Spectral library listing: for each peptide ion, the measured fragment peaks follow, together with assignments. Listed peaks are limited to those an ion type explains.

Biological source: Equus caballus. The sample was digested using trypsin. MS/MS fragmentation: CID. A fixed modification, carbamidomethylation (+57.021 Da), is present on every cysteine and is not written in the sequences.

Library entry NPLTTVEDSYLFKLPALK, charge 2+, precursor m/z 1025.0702
70.064	679	Imm-P
72.080	161	Imm-V
74.060	814	Imm-T
147.112	238	y1
184.105	198	a2
212.101	263	b2
307.172	258	b3-18
308.154	134	b3-17
325.183	536	b3
426.234	999	b4
428.283	683	y4
509.268	359	b5-18
527.277	372	b5
541.370	167	y5
755.380	322	b7
812.450	210	y14(2+)
816.521	249	y7
952.016	278	b17(2+)
1016.055	267	prec-18(2+)
1522.864	216	y13
Posterior probability: 99%

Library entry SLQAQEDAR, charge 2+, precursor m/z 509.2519
84.045	663	Imm-E-18
101.071	579	Imm-Q
173.129	478	a2
201.122	999	b2
246.160	80	y2
343.171	356	y3-18
400.189	615	y7-18(2+)
409.197	319	y7(2+)
490.223	333	y4
528.270	205	b5
618.278	825	y5
689.319	749	y6
817.378	649	y7
Posterior probability: 98%